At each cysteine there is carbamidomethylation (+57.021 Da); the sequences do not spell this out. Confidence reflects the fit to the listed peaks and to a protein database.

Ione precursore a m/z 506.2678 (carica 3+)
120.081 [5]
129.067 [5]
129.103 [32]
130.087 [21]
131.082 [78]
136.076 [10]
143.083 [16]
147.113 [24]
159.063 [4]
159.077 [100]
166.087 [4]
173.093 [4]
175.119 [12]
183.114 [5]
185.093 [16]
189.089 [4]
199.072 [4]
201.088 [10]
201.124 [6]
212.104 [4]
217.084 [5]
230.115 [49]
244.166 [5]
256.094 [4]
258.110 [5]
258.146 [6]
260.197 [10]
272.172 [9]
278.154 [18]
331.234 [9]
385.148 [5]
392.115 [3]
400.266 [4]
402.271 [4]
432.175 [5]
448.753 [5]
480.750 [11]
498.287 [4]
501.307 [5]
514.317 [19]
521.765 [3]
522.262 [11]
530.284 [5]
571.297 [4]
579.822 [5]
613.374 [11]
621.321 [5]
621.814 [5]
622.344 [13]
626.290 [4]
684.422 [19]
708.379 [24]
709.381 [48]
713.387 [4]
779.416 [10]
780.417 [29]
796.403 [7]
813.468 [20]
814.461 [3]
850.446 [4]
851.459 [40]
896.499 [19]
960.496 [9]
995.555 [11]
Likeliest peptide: TGAEVVM[Oxidation]EAVNKPR
ID confidence: confident, 99%
Mods: oxidation on M7
Monoisotopic mass: 1515.7715 Da
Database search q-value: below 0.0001
Residues whose order the peaks leave open: none
Explained peaks: 129.067 int GA | 131.082 a2 | 159.077 b2 | 173.093 int AE-CO | 175.119 y1 | 201.088 int AE | 212.104 b3-H2O | 230.115 b3 | 258.110 int GAE | 272.172 y2 | 400.266 y3 | 448.753 y8-CH4SO(2+) | 480.750 y8(2+) | 498.287 y9-CH4SO(2+) | 514.317 y4 | 521.765 y9-NH3(2+) | 530.284 y9(2+) | 571.297 y10-NH3(2+) | 579.822 y10(2+) | 613.374 y5 | 684.422 y6 | 708.379 y13(2+) | 813.468 y7 | 896.499 y8-CH4SO | 960.496 y8

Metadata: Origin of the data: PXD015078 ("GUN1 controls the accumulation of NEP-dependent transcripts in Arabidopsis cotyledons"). The analysed material came from Arabidopsis thaliana. Conditions of this sample: strain: Col-0; genotype: wild type; material: seedlings (cotyledons); treatment: lincomycin; time: 6 days after sowing; extract: soluble protein fraction. Proteins were digested with trypsin. Instrument | Q Exactive.